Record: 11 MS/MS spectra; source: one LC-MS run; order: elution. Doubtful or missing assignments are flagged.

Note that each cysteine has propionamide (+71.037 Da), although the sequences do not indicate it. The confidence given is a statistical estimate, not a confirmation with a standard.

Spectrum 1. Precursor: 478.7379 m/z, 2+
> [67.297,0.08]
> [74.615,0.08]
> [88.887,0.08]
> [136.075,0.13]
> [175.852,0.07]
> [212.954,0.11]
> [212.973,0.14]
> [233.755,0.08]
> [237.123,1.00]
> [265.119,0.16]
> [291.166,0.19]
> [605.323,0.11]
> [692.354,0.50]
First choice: TYGDSGKTK (60%)
Annotated peaks:
* 692.354 = y_7
* 265.119 = b_2
* 237.123 = a_2
* 136.075 = Y immonium

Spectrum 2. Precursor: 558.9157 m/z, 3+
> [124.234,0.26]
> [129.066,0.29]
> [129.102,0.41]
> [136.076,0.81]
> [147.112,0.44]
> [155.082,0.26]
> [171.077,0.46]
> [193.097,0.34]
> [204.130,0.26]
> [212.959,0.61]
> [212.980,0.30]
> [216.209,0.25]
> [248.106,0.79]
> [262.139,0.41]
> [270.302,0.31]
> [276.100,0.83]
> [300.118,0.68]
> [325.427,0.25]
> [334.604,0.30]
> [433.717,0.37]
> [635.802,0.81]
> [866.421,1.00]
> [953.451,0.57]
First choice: TCEPGYSPSYKEDK (90%)
Annotated peaks:
* 147.112 = y_1
* 262.139 = y_2
* 866.421 = y_7
* 433.717 = y_7++
* 953.451 = y_8
* 635.802 = y_11++
* 276.100 = b_2
* 129.102 = y_1-H2O
* 248.106 = a_2
* 155.082 = int PG
* 136.076 = Y immonium

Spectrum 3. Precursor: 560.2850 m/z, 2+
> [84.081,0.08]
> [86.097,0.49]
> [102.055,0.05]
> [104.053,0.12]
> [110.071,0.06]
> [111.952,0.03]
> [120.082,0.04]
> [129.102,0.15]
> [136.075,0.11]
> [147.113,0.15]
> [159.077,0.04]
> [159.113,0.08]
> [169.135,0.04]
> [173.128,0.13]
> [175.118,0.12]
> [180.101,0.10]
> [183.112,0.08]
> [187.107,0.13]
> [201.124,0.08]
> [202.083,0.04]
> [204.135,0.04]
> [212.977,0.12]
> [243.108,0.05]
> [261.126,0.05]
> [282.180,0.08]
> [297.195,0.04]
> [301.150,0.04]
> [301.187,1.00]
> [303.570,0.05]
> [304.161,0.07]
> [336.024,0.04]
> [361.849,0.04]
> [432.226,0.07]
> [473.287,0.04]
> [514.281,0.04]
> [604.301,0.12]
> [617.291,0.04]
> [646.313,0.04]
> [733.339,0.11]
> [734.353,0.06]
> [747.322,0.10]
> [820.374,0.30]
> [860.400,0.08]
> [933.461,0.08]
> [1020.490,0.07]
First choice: VSLSESNVER (99%)
Annotated peaks:
* 175.118 = y_1
* 304.161 = y_2
* 604.301 = y_5
* 733.339 = y_6
* 820.374 = y_7
* 933.461 = y_8
* 1020.490 = y_9
* 187.107 = b_2
* 282.180 = b_3-H2O
* 159.113 = a_2
* 301.150 = int SNV
* 86.097 = L/I immonium
* 102.055 = E immonium

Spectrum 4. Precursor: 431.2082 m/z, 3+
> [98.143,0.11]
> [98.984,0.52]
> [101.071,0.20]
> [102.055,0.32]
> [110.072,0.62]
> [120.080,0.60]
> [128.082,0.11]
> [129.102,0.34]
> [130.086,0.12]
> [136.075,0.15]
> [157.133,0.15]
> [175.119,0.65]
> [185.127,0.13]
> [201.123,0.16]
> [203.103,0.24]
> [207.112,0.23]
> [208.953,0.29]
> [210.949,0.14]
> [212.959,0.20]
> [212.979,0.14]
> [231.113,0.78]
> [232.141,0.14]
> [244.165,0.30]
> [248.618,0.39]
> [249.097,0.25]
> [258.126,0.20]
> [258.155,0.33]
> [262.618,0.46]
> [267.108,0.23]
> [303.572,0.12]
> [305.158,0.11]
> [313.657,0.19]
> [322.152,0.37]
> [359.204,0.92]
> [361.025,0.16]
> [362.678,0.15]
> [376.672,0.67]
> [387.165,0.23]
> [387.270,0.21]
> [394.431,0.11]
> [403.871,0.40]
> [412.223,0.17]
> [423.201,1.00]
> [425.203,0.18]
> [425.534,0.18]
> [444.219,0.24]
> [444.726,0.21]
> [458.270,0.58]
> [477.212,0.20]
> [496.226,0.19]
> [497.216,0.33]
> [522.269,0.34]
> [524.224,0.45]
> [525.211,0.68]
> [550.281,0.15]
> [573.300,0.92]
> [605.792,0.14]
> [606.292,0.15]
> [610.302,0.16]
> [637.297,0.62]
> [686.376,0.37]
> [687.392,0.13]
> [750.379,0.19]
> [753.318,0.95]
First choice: QFEHLDVTM(+15.99)R (99%)
Annotated peaks:
* 175.119 = y_1
* 322.152 = y_2
* 423.201 = y_3
* 522.269 = y_4
* 637.297 = y_5
* 750.379 = y_6
* 444.219 = y_7++
* 258.155 = y_2-CH4SO
* 359.204 = y_3-CH4SO
* 203.103 = y_3-H2O++
* 458.270 = y_4-CH4SO
* 573.300 = y_5-CH4SO
* 412.223 = y_7-CH4SO++
* 258.126 = b_2-H2O
* 387.165 = b_3-H2O
* 524.224 = b_4-H2O
* 525.211 = b_4-NH3
* 262.618 = b_4-H2O++
* 753.318 = b_6-NH3
* 376.672 = b_6-H2O++
* 101.071 = a_1
* 425.203 = parent-H2O+++
* 425.534 = parent-NH3+++
* 201.123 = int VT
* 249.097 = int EH-H2O
* 267.108 = int EH
* 102.055 = E immonium
* 110.072 = H immonium
* 120.080 = F immonium

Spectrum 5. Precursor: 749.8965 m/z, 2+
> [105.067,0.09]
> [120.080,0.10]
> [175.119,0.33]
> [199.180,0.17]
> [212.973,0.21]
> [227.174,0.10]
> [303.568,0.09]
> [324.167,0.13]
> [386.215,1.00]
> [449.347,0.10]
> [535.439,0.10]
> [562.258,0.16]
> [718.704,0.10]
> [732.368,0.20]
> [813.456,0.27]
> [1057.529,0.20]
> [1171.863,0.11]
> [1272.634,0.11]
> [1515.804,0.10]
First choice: LLSQDEGSALVPGGR (90%)
Annotated peaks:
* 175.119 = y_1
* 386.215 = y_4
* 813.456 = y_9
* 1057.529 = y_11
* 1272.634 = y_13
* 227.174 = b_2
* 199.180 = a_2

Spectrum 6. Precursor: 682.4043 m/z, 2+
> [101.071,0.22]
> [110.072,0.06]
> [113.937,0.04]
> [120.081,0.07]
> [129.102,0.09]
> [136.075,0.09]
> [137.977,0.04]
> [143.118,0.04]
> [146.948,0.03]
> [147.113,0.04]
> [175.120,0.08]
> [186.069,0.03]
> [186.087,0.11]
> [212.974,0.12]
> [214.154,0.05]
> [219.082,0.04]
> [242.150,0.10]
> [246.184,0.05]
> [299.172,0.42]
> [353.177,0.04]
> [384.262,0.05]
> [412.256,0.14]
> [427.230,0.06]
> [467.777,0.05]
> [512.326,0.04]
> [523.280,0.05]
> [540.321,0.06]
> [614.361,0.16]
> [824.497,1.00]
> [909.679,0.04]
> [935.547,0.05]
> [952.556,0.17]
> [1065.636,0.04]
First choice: LGQLQPLPQTLR (90%)
Annotated peaks:
* 175.120 = y_1
* 614.361 = y_5
* 824.497 = y_7
* 952.556 = y_8
* 1065.636 = y_9
* 299.172 = b_3
* 412.256 = b_4
* 540.321 = b_5
* 467.777 = y_8-H2O++
* 523.280 = b_5-NH3
* 143.118 = a_2
* 384.262 = a_4
* 186.087 = int GQ
* 214.154 = int QL-CO
* 242.150 = int QL
* 427.230 = int GQLQ
* 101.071 = Q immonium

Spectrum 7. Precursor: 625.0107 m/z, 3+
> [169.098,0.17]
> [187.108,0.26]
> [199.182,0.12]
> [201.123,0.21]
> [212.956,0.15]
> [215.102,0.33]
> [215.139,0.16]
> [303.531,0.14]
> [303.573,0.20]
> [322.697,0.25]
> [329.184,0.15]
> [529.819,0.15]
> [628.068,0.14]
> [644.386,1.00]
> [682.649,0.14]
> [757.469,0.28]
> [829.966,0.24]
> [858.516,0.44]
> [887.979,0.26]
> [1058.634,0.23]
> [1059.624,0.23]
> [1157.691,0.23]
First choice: VDGSGQTAVTVTLPFRPK (90%)
Annotated peaks:
* 644.386 = y_5
* 322.697 = y_5++
* 757.469 = y_6
* 858.516 = y_7
* 1058.634 = y_9
* 529.819 = y_9++
* 1157.691 = y_10
* 829.966 = y_16++
* 215.102 = b_2
* 187.108 = a_2
* 201.123 = int VT
* 215.139 = int TL

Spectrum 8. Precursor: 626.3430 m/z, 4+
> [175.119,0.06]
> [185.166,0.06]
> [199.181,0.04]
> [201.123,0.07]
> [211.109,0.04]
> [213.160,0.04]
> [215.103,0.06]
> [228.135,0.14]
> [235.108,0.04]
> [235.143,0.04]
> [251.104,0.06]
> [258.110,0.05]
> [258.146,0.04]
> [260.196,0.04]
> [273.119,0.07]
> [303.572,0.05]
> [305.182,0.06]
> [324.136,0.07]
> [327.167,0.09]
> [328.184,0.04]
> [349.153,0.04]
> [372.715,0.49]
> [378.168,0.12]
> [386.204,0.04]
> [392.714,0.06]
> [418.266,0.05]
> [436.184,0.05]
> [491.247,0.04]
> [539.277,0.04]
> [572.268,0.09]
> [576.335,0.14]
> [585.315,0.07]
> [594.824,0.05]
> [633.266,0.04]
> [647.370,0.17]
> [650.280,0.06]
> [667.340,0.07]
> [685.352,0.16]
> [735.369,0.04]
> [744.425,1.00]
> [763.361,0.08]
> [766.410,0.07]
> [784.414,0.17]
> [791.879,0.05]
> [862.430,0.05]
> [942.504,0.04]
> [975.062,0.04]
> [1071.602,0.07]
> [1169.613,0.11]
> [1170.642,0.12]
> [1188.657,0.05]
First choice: VQETGGIVISNAYVDLVPASAISAK (90%)
Annotated peaks:
* 305.182 = y_3
* 418.266 = y_4
* 576.335 = y_6
* 647.370 = y_7
* 744.425 = y_8
* 372.715 = y_8++
* 1071.602 = y_11
* 228.135 = b_2
* 572.268 = b_6
* 685.352 = b_7
* 784.414 = b_8
* 1169.613 = b_12
* 201.123 = y_2-NH3
* 211.109 = b_2-NH3
* 667.340 = b_7-H2O
* 766.410 = b_8-H2O
* 185.166 = int IV-CO
* 213.160 = int IV
* 215.103 = int VD
* 235.108 = int AY
* 258.110 = int QE
* 273.119 = int SNA
* 327.167 = int PASA
* 328.184 = int VDL
* 349.153 = int NAY
* 378.168 = int YVD
* 386.204 = int ISNA
* 436.184 = int SNAY
* 491.247 = int YVDL

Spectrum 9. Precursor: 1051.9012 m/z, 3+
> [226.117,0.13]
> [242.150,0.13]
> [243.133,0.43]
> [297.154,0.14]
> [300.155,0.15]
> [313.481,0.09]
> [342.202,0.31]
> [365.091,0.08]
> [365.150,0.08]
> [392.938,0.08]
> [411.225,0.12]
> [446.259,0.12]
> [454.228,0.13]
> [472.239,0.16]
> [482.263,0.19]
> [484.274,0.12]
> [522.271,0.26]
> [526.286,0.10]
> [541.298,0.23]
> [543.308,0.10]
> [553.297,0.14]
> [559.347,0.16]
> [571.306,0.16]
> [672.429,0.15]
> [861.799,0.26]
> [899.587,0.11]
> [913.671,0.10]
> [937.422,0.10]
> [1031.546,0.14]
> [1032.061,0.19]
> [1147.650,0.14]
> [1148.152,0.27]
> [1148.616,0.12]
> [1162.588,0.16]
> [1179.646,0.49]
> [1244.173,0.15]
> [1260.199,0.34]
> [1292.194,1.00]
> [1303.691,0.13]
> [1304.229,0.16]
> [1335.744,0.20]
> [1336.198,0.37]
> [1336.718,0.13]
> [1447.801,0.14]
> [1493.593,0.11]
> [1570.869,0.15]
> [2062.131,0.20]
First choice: LEVAASPGAPAQPVAM(+15.99)SLSADKFQVLLADLK (90%)
Annotated peaks:
* 446.259 = y_4
* 559.347 = y_5
* 672.429 = y_6
* 1447.801 = y_13
* 2062.131 = y_19
* 1031.546 = y_19++
* 1179.646 = y_22++
* 1292.194 = y_25++
* 243.133 = b_2
* 342.202 = b_3
* 484.274 = b_5
* 571.306 = b_6
* 1260.199 = y_25-CH4SO++
* 553.297 = b_6-H2O
* 226.117 = int PGA
* 242.150 = int VAA
* 297.154 = int PAQ
* 300.155 = int EVA

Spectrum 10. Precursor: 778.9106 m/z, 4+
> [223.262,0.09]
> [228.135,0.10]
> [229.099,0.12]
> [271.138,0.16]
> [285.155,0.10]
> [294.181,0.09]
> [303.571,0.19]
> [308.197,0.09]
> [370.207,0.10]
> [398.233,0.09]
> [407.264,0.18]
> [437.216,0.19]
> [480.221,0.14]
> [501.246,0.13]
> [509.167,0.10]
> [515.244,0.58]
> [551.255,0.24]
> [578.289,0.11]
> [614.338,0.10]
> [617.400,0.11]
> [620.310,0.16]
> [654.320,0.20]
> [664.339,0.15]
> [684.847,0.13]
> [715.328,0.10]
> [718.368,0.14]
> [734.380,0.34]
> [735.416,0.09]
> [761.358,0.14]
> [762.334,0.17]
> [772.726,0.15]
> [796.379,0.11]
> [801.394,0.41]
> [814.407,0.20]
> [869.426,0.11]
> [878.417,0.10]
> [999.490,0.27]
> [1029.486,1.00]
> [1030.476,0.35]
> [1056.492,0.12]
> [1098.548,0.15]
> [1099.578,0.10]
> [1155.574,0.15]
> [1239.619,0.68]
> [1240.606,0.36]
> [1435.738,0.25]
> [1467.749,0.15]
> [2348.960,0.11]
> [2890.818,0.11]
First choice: YSHLVDVGQVGVNVPIPVPLPMFSFTGSR (90%)
Annotated peaks:
* 654.320 = y_6
* 801.394 = y_7
* 1029.486 = y_9
* 515.244 = y_9++
* 1239.619 = y_11
* 620.310 = y_11++
* 1435.738 = y_13
* 718.368 = y_13++
* 501.246 = b_4
* 715.328 = b_6
* 814.407 = b_7
* 999.490 = b_9
* 1098.548 = b_10
* 1155.574 = b_11
* 578.289 = b_11++
* 684.847 = b_13++
* 1467.749 = b_14
* 734.380 = b_14++
* 228.135 = int QV
* 229.099 = int PM
* 271.138 = int GVN
* 285.155 = int VGQ
* 294.181 = int PVP
* 308.197 = int PIP
* 370.207 = int VGVN
* 407.264 = int VPIP
* 617.400 = int PIPVPL

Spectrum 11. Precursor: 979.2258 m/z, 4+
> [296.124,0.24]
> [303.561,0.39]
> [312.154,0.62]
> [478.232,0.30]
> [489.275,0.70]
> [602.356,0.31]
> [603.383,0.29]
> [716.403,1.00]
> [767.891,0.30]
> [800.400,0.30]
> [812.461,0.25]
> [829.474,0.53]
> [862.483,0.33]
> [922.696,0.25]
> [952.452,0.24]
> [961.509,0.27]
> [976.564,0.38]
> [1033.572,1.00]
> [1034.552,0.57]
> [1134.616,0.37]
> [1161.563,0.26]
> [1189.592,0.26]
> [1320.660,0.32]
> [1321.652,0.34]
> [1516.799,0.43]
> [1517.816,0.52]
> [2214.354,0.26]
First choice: ESPLSLYNEELVSMNVQGDYEPVDATGFININSLR (90%)
Annotated peaks:
* 489.275 = y_4
* 602.356 = y_5
* 716.403 = y_6
* 829.474 = y_7
* 1033.572 = y_9
* 1134.616 = y_10
* 1516.799 = y_14
* 1161.563 = y_21++
* 812.461 = y_7-NH3
* 296.124 = b_3-H2O
* 312.154 = int PVD

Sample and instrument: Sample: Bos taurus. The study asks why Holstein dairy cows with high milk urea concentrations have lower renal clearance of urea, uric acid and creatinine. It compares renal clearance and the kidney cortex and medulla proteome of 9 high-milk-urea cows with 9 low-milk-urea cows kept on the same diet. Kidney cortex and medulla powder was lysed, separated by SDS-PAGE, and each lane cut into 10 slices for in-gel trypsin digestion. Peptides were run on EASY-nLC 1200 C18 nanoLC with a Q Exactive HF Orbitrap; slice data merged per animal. Experimental condition: strain: German Holstein; material: kidney cortex and medulla; medium: total mixed ration, 15% crude protein. Peptides were generated by digestion with trypsin. Spectra were acquired on Q Exactive HF.